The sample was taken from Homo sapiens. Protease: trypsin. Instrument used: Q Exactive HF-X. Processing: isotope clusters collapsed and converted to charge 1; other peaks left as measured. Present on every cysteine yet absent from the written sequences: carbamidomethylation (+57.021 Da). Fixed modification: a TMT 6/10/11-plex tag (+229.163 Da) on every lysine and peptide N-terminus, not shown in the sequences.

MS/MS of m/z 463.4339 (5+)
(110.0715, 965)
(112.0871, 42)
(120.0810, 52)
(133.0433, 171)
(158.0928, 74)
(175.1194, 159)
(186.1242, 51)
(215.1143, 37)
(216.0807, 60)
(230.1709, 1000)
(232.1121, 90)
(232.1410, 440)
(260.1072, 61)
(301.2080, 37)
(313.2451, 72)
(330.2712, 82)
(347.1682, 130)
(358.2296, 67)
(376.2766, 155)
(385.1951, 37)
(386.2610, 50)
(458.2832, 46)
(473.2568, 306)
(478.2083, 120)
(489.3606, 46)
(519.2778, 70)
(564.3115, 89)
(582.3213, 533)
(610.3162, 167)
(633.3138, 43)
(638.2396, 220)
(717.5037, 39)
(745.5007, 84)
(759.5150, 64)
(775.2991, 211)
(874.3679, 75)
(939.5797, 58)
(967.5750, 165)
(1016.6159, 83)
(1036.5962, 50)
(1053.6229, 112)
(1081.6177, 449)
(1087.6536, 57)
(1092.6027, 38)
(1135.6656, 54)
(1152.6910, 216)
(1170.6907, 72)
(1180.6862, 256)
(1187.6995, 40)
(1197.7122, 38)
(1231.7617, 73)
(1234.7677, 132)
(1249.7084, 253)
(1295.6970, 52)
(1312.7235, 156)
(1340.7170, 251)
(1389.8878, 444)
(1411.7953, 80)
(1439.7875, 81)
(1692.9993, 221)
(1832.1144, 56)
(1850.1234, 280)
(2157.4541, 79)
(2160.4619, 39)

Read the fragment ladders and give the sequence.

Precursor record: m/z 463.4339 | charge 5+ | neutral mass 2312.133 Da.

In the y series, reading runs from the C-terminus and begins at water plus a proton (19.018):
y1 175.1194: +156.1016 = R
y2 232.1410: +57.0216 = G
y3 347.1682: +115.0272 = D
y4 478.2083: +131.0401 = M
y5 638.2396: +160.0313 = C(+57.02)
y6 775.2991: +137.0595 = H
y7 874.3679: +99.0688 = V
Delta mass, final y ion to intact peptide (MH+): 1438.77 = a stretch that the mass alone does not identify

For the b series, read from the N-terminus and start from a proton (1.007):
b1 358.2296: +357.2223 = Q with the terminal +229.16
b2 473.2568: +115.0272 = D
b3 610.3162: +137.0594 = H
b4 967.5750: +357.2588 = K(+229.16)
b5 1081.6177: +114.0427 = N
b6 1180.6862: +99.0685 = V
b7 1340.7170: +160.0308 = C(+57.02)
b8 1439.7875: +99.0705 = V

The sequence assigned to this spectrum is QDHKNVCVVHCMDGR, and its computed mass is 2312.134 Da.

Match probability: 99%
Fragment matches: 175.1194 y1+ | 232.1410 y2+ | 347.1682 y3+ | 478.2083 y4+ | 638.2396 y5+ | 775.2991 y6+ | 874.3679 y7+ | 358.2296 b1+ | 473.2568 b2+ | 610.3162 b3+ | 967.5750 b4+ | 1081.6177 b5+ | 1180.6862 b6+ | 1340.7170 b7+ | 1439.7875 b8+ | 158.0928 y1-NH3+ | 215.1143 y2-NH3+ | 582.3213 a3+ | 939.5797 a4+ | 1053.6229 a5+ | 1152.6910 a6+ | 1312.7235 a7+ | 1411.7953 a8+ | 232.1121 int. VC-CO | 260.1072 int. VC | 110.0715 imm H | 112.0871 imm R-NH3 | 133.0433 imm C(cam) | 230.1709 tag ion